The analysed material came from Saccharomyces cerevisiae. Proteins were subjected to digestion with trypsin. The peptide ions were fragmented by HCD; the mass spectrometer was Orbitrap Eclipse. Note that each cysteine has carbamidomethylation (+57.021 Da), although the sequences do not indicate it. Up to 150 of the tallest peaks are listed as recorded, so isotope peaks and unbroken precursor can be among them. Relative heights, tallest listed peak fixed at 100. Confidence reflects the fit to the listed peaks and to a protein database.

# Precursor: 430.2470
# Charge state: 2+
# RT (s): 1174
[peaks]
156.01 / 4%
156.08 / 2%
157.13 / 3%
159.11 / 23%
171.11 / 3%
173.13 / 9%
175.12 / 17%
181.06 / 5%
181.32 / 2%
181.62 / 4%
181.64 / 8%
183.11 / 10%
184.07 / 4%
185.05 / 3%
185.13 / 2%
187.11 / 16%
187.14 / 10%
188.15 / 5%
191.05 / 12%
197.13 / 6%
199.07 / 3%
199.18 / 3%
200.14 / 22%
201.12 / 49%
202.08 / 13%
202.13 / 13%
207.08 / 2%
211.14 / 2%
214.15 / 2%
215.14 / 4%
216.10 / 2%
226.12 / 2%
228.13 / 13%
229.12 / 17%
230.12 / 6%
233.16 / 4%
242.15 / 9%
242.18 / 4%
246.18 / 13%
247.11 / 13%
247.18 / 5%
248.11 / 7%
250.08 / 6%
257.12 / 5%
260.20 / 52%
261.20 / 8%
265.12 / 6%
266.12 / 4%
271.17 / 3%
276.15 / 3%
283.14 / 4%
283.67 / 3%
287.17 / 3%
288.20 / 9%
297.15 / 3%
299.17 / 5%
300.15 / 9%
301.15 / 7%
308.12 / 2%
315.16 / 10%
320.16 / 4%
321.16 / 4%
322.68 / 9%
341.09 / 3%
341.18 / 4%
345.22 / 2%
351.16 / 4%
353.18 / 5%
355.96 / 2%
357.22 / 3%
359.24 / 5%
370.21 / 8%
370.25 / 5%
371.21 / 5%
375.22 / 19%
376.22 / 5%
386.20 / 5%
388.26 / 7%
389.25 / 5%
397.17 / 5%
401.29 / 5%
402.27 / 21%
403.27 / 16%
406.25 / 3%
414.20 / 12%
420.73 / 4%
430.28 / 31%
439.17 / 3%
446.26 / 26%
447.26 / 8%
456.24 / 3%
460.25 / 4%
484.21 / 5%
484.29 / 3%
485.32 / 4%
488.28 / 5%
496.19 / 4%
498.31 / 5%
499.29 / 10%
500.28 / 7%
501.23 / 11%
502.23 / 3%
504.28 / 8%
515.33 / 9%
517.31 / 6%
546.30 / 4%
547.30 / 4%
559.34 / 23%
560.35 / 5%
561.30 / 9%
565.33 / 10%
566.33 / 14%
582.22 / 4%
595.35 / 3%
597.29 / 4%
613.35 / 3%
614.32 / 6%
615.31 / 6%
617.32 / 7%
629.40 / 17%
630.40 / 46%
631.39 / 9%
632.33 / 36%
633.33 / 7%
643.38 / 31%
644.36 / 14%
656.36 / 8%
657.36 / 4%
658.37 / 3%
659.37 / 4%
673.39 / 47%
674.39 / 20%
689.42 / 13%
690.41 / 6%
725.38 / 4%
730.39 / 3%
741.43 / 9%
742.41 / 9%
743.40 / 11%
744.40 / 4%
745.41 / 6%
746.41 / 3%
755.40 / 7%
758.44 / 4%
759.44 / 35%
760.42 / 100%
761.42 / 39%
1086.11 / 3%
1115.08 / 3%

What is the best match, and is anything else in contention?
VSNLADLK, 99%

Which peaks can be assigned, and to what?
260.20 y2 | 375.22 y3 | 446.26 y4 | 559.34 y5 | 673.39 y6 | 760.42 y7 | 187.11 b2 | 301.15 b3 | 242.18 y2-H2O | 357.22 y3-H2O | 271.17 y5-H2O^2 | 656.36 y6-NH3 | 742.41 y7-H2O | 743.40 y7-NH3 | 283.14 b3-H2O | 159.11 a2 | 297.15 internal SNL-H2O | 300.15 internal LAD | 315.16 internal SNL | 414.20 internal NLAD | 261.20 y2 M+1 | 376.22 y3 M+1 | 447.26 y4 M+1 | 560.35 y5 M+1 | 657.36 y6-NH3 M+1 | 658.37 y6-NH3 M+2 | 674.39 y6 M+1 | 744.40 y7-NH3 M+1 | 761.42 y7 M+1
Probably mixed in: NLASDALR (2+), giving 175.12 y1 | 228.13 b2 | 288.20 y2 | 299.17 b3 | 359.24 y3 | 386.20 b4 | 501.23 b5 | 561.30 y5 | 632.33 y6